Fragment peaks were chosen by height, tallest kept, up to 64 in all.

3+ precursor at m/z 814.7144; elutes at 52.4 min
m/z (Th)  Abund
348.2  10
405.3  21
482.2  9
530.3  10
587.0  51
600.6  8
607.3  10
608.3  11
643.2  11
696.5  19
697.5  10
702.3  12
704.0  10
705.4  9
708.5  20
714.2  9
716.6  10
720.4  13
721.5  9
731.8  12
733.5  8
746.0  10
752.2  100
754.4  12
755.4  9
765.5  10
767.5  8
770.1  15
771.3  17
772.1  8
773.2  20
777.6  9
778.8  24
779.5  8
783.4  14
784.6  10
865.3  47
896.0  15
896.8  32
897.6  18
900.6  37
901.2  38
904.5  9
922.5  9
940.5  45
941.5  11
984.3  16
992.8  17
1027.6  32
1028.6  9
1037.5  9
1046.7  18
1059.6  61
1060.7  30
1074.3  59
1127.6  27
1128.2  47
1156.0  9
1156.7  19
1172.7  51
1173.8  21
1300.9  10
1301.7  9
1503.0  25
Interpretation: no peptide assigned

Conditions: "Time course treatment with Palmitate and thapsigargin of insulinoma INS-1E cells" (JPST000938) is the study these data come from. The sample comes from Rattus rattus. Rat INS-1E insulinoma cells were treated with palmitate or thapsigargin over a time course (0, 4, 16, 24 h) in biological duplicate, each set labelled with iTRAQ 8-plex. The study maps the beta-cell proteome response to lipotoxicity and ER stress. The sample: material: INS-1E insulinoma cells; strain: INS-1E. The proteins were cleaved with trypsin. The fragmentation method was CID, and the measurements were made on LTQ Orbitrap Velos. Fragment tolerance: 0.5 m/z.